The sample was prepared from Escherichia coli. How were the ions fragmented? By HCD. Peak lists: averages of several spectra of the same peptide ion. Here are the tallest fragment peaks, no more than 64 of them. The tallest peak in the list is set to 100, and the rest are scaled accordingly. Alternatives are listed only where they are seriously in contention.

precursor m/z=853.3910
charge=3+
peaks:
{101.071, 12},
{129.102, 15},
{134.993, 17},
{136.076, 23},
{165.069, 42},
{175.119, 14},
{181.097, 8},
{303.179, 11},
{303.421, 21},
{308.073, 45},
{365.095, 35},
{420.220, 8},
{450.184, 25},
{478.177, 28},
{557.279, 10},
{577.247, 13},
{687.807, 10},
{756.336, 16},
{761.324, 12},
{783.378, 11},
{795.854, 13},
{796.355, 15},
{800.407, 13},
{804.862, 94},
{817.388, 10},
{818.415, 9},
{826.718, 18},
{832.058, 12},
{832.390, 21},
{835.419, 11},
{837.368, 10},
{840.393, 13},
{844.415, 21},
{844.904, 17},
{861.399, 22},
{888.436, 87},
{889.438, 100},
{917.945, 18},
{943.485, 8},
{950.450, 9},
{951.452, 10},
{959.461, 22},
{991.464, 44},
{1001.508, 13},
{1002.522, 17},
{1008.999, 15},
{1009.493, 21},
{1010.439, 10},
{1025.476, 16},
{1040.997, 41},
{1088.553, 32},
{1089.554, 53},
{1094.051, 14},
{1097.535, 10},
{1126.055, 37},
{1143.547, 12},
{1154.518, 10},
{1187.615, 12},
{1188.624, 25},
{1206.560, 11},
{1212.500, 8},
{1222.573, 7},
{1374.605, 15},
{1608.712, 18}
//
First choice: M[Oxidation]C[Carbamidomethyl]GLVM[Oxidation]LLPHGYEGQGPEHSSAR
Estimated probability: 99%
Other candidates: none in contention
Modifications: oxidation on M1, carbamidomethylation on C2 and oxidation on M6
Formula: C107H168N32O35S3
Calculated monoisotopic mass: 2557.1512 Da
Intensity explained: 55%
Peak annotations:
804.862 y15++
308.073 b2
991.464 y18++
1040.997 y19++
1126.055 y21++
365.095 b3
478.177 b4
450.184 a4
136.076 immonium Y
861.399 y16++
959.461 y18-CH4SO++
1009.493 y19-CH4SO++ isotope
832.390 parent-CH4SO+++ isotope
1608.712 y15
917.945 y17++
756.336 y14++
1025.476 y10
1008.999 y19-CH4SO++
796.355 y15-NH3++
1374.605 y13
1094.051 y21-CH4SO++
175.119 y1
840.393 y8
795.854 b14++
577.247 b5
101.071 immonium Q
832.058 parent-CH4SO+++
783.378 y7
837.368 b7
687.807 y13++
951.452 b8 isotope
557.279 y5
1097.535 y20++
1154.518 y11
950.450 b8
420.220 y4